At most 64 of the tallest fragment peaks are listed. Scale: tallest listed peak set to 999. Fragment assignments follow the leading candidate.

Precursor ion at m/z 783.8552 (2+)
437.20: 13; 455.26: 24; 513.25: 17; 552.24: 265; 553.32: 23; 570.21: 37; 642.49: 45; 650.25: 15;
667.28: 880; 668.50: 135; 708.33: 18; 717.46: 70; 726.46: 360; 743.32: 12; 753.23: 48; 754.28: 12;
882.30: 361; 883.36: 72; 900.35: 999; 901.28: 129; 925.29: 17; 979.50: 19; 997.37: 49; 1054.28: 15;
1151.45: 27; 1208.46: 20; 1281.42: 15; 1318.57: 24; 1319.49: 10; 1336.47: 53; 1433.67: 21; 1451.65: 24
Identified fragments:
570.21: y6
667.28: y7 +P
513.25: b4
900.35: b7 +EEE
997.37: b8 +P
1151.45: b10 +PG
1208.46: b11 +G
1336.47: b12 +Q
1451.65: b13 +D
726.46: b13++
455.26: y5-H2O
552.24: y6-H2O
650.25: y7-NH3
753.23: b6-H2O
882.30: b7-H2O
1318.57: b12-H2O
1433.67: b13-H2O
553.32: y6-H2O isotope
901.28: b7 isotope
Candidate: ERLNEEEPPGGQDP
How sure: 99%
Modifications: none
Elemental formula: C64H99N19O27
Precursor mass error: +0.0 ppm
Intensity explained: 88%
Bonds covered: 7 of 13
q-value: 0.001
Protein match: E3 ubiquitin-protein ligase RNF26 (RNF26, Q9BY78)
Species: Homo sapiens
Peptide ends: one end was not made by the enzyme
Stretches of unproven order: E1-N4, P9-G10

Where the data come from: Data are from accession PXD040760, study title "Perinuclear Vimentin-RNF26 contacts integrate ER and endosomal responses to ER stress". The sample was prepared from Homo sapiens. Proteins were subjected to digestion with trypsin. The peptide ions were fragmented by CID; the mass spectrometer was LTQ FT Ultra. Fragment masses are of low resolution, good to about 0.5 m/z.